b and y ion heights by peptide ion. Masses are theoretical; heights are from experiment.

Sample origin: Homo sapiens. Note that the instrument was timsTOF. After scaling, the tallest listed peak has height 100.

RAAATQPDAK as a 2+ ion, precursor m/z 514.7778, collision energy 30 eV
430.23/100% <y4>
471.27/17% <b5>
558.29/93% <y5>
599.33/60% <b6>
801.41/22% <y8>
811.41/64% <b8>
882.44/36% <b9>

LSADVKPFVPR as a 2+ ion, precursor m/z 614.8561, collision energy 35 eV
272.17/96% <y2>
486.26/100% <b5>
615.36/49% <y5>
858.47/51% <b8>
957.54/56% <b9>
1028.59/30% <y9>

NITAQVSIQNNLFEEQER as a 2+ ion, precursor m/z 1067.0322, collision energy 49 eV
304.16/47% <y2>
400.22/41% <b4>
528.28/68% <b5>
561.26/27% <y4>
627.35/28% <b6>
950.46/35% <y7>
1064.50/50% <y8>
1306.60/100% <y10>

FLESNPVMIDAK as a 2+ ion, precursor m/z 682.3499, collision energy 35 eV
218.15/64% <y2>
261.16/49% <b2>
390.20/55% <b3>
446.26/40% <y4>
477.23/30% <b4>
577.30/79% <y5>
676.37/28% <y6>
688.33/17% <b6>
773.42/72% <y7>
887.47/41% <y8>
918.44/29% <b8>
974.50/100% <y9>
1103.54/39% <y10>

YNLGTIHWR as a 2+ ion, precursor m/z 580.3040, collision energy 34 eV
278.11/30% <b2>
361.20/33% <y2>
391.20/54% <b3>
498.26/41% <y3>
549.27/5% <b5>
611.34/22% <y4>
712.39/81% <y5>
769.41/100% <y6>
882.49/38% <y7>
996.54/23% <y8>

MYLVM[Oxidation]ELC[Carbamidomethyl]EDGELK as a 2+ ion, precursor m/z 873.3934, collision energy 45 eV
408.20/100% <b3>
446.26/66% <y4>
507.26/38% <b4>
561.29/46% <y5>
690.33/44% <y6>
1056.46/20% <b8>
1239.52/27% <y10>
1300.53/24% <b10>
1338.59/21% <y11>

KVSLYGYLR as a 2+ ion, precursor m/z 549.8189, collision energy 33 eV
228.17/31% <b2>
315.20/47% <b3>
428.29/39% <b4>
451.27/25% <y3>
508.29/100% <y4>
591.35/36% <b5>
671.35/74% <y5>
784.44/48% <y6>
811.43/17% <b7>
871.47/66% <y7>
924.52/29% <b8>
970.54/99% <y8>

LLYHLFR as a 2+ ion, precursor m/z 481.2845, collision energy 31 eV
227.18/50% <b2>
322.19/27% <y2>
435.27/50% <y3>
527.30/29% <b4>
572.33/40% <y4>
735.39/100% <y5>
848.48/48% <y6>

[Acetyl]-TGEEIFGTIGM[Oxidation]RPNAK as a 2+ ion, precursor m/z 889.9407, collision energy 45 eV
429.25/54% <y4>
732.38/32% <y6>
789.40/100% <y7>
902.49/39% <y8>
1060.56/85% <y10>
1207.63/99% <y11>
1320.71/34% <y12>

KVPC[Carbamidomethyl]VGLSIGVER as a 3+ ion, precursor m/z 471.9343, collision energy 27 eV
304.16/19% <y2>
321.18/36% <b6^2+>
403.23/23% <y3>
460.25/100% <y4>
485.25/33% <b4>
573.34/28% <y5>
584.32/18% <b5>
593.82/22% <y11^2+>
641.34/58% <b6>
643.35/19% <y12^2+>
660.37/31% <y6>
754.43/20% <b7>
773.45/16% <y7>
830.47/27% <y8>
841.46/21% <b8>
1089.57/12% <y10>

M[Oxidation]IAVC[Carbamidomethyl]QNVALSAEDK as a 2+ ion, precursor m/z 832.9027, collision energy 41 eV
332.16/51% <b3>
391.18/64% <y3>
431.23/26% <b4>
549.25/64% <y5>
662.34/34% <y6>
733.37/48% <y7>
832.44/100% <y8>
833.36/50% <b7>
1003.47/62% <b9>
1074.54/48% <y10>
1234.57/62% <y11>
1333.64/41% <y12>

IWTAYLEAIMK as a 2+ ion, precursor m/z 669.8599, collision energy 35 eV
278.15/31% <y2>
391.24/34% <y3>
462.27/21% <y4>
591.32/41% <y5>
635.32/54% <b5>
704.40/31% <y6>
867.46/27% <y7>
938.50/21% <y8>
1039.55/100% <y9>
1225.63/15% <y10>